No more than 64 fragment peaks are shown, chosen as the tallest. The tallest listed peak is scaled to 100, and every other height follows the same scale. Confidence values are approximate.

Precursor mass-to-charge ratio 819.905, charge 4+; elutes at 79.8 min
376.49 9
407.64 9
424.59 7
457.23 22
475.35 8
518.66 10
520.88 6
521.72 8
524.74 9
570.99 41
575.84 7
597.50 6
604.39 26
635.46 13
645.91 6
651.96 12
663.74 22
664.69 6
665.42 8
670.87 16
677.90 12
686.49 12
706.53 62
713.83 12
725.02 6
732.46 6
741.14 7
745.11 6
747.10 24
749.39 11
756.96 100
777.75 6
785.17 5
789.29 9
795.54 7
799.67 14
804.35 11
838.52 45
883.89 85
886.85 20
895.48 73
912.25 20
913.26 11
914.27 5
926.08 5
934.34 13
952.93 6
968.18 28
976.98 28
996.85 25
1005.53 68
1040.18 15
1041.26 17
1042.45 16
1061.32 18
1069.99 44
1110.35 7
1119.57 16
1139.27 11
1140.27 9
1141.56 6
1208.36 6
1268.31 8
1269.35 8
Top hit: (tmt)-FM(ox)C(cam)EVQVEGYNYTGM(ox)GNSTNK(tmt)K(tmt) - probable
PTMs: a TMT 6/10/11-plex tag on the N-terminus, oxidation on M2, carbamidomethylation on C3, oxidation on M15, a TMT 6/10/11-plex tag on K21 and a TMT 6/10/11-plex tag on K22
Molecular formula: C132[13C]12H225N32[15N]3O45S3
Calculated monoisotopic mass: 3275.5870 Da
Explained intensity: 22%
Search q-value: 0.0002
Protein: ATP-dependent RNA helicase A (DHX9, Q08211)
Organism: Homo sapiens
Order not shown by the fragments: F1-V5, E8-G9, Y10-Y12, G14-N17, S18-T19, N20-K21
Marked peaks:
376.49 9 y1
407.64 9 ?
424.59 7 y3(2+)
457.23 22 ?
475.35 8 ?
518.66 10 y5(2+)
520.88 6 ?
521.72 8 ?
524.74 9 ?
570.99 41 ?
575.84 7 ?
597.50 6 ?
604.39 26 ?
635.46 13 ?
645.91 6 ?
651.96 12 ?
663.74 22 ?
664.69 6 ?
665.42 8 ?
670.87 16 ?
677.90 12 ?
686.49 12 ?
706.53 62 ?
713.83 12 ?
725.02 6 ?
732.46 6 ?
741.14 7 ?
745.11 6 ?
747.10 24 ?
749.39 11 ?
756.96 100 ?
777.75 6 ?
785.17 5 ?
789.29 9 y17(3+)
795.54 7 ?
799.67 14 ?
804.35 11 ?
838.52 45 ?
883.89 85 b12(2+)
886.85 20 ?
895.48 73 ?
912.25 20 b5
913.26 11 b5+i
914.27 5 ?
926.08 5 ?
934.34 13 b13(2+)
952.93 6 ?
968.18 28 ?
976.98 28 y13(2+)
996.85 25 ?
1005.53 68 ?
1040.18 15 ?
1041.26 17 ?
1042.45 16 ?
1061.32 18 ?
1069.99 44 y15(2+)
1110.35 7 ?
1119.57 16 y16(2+)
1139.27 11 ?
1140.27 9 ?
1141.56 6 ?
1208.36 6 ?
1268.31 8 ?
1269.35 8 ?

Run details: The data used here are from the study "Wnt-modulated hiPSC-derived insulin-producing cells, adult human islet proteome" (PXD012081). The material is from Homo sapiens. Experimental condition: run type: fraction series; material: hiPSC-derived pancreatic endocrine cells and adult pancreatic islets (mixed in TMT pool); extract: basic pH reversed-phase peptide fraction. For digestion, trypsin was used. Tandem mass spectra were obtained on Orbitrap Fusion by means of CID fragmentation. Low-resolution MS/MS; allow 0.5 m/z on fragment masses.